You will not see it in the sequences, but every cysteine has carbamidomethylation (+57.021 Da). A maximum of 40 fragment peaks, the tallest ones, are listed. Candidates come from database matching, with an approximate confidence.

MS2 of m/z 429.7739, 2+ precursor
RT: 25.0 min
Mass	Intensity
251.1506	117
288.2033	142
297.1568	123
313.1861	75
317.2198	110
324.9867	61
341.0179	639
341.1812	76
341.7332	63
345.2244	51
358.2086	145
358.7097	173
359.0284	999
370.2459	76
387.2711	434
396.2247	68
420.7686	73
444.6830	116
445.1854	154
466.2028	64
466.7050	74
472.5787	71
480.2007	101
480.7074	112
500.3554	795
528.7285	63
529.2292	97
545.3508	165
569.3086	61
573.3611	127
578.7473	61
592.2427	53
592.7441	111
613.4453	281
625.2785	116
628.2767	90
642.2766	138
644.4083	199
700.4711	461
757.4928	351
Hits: {"TGSLLVLR": "99%"}
Mods: none; Calculated monoisotopic mass: 857.5335 Da; Explained intensity: 38%; Backbone bonds with an ion: 6 of 7; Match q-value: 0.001; Source protein: Response regulator/chemotaxis protein CheW (MXAN_6032, Q1CZK6); Residues: 127-134; Observed mass: 857.533 Da; Order taken from the database: L7-R8
Identified fragments: 288.2033 y2, 341.1812 b4-H2O, 341.7332 y6-H2O++, 370.2459 y3-NH3, 387.2711 y3, 420.7686 precursor-H2O++, 500.3554 y4, 613.4453 y5, 700.4711 y6, 757.4928 y7

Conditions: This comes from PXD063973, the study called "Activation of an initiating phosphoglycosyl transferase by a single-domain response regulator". The sample derives from Myxococcus xanthus DK 1622. The sample: strain: DK1622 background; material: cells. Proteins were digested with trypsin. The spectra come from Orbitrap Exploris 480, and fragmentation was by HCD.